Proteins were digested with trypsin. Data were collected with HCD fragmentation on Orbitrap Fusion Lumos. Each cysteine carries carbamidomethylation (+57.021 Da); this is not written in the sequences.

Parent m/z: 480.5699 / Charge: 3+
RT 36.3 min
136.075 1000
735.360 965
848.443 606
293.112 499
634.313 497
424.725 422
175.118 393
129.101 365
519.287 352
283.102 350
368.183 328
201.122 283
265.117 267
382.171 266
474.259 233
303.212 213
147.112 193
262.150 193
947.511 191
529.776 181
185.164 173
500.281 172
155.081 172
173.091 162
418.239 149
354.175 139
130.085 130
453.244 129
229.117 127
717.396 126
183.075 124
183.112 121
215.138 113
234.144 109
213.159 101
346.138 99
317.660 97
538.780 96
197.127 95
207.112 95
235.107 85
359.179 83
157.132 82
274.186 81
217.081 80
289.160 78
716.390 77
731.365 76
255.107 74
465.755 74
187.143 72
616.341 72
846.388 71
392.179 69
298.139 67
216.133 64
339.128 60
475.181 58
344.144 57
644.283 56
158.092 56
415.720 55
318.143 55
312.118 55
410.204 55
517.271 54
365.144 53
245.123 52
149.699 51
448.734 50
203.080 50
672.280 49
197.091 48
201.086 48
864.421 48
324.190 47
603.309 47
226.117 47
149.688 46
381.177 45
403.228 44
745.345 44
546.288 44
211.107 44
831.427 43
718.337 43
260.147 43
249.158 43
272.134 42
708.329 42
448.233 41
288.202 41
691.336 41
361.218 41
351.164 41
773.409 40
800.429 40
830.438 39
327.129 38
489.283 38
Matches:
- EAYEVLTDSQ(deam)KR: high, 98%
Molecular formula: C61H98N16O24
Intensity explained: 62%
Precursor neutral mass: 1438.688 Da
Annotation: imm Y (136.075), y6+ (735.360), y7+ (848.443), int YE (293.112), y5+ (634.313), y7++ (424.725), y1+ (175.118), y4+ (519.287), y6++ (368.183), int EV-CO (201.122), int YE-CO (265.117), y8++ (474.259), y2+ (303.212), y8+ (947.511), y9-H2O++ (529.776), int VL-CO (185.164), a2+ (173.091), int EV (229.117), b2-H2O+ (183.075), int LT (215.138), int VL (213.159), b3-H2O+ (346.138), y5++ (317.660), y9++ (538.780), int LT-H2O (197.127), int AY-CO (207.112), int AY (235.107), y6-H2O++ (359.179), int TD (217.081), int LT-CO (187.143), int YEV (392.179), b4-H2O+ (475.181), y1-NH3+ (158.092), y7-H2O++ (415.720), b2+ (201.086), int EV-H2O (211.107), y6-NH3+ (718.337), y4++ (260.147), y7-H2O+ (830.438)